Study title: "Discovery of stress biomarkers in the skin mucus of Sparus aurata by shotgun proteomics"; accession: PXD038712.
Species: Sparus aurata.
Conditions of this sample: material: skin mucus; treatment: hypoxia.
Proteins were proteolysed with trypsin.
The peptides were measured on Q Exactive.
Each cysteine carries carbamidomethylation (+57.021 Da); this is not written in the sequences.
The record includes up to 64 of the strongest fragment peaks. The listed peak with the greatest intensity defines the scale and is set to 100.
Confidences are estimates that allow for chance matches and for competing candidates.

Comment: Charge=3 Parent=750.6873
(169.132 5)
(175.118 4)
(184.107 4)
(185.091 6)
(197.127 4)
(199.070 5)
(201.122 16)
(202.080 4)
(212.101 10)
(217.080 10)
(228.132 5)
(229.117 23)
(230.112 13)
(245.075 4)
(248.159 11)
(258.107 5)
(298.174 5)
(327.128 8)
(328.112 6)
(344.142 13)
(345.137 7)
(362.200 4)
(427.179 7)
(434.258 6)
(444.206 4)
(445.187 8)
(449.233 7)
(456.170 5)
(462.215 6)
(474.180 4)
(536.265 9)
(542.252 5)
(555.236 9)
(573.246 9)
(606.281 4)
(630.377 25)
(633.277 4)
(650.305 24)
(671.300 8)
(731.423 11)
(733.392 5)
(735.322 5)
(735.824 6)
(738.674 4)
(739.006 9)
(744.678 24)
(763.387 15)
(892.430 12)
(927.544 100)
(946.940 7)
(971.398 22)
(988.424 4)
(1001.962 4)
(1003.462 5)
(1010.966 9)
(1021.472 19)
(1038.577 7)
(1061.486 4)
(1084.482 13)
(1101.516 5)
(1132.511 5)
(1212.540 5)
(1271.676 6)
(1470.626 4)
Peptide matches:
* QTQTERDELQEEINSSNTK - 99%
Modified residues: none
Molecular formula: C89H148N28O40
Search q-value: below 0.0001
Source protein: Myosin-9 (MYH9, A0A671YDP7)
Residues: 1724-1742
Species: Sparus aurata
Neutral mass: 2249.040 Da
Order taken from the database: T4-E8, T18-K19
Explained peaks: y2 (248.16), y3 (362.20), y4 (449.23), y5 (536.27), y6 (650.31), y7 (763.39), y8 (892.43), y9 (1021.47), y16^2 (946.94), y17^2 (1010.97), y18^2 (1061.49), b2 (230.11), b8 (988.42), b9 (1101.52), y6-NH3 (633.28), y9-H2O (1003.46), y10-NH3 (1132.51), b2-H2O (212.10), b8-NH3 (971.40), b9-NH3 (1084.48), b9-H2O^2 (542.25), b10-NH3 (1212.54), b10-H2O^2 (606.28), b11-NH3^2 (671.30), b12-NH3 (1470.63), b12-H2O^2 (735.32), precursor-H2O^3 (744.68), int. NS (202.08), int. DE-CO (217.08), int. IN (228.13), int. DE (245.08), int. QE (258.11), int. EINS (444.21), b12-H2O^2 iso1 (735.82)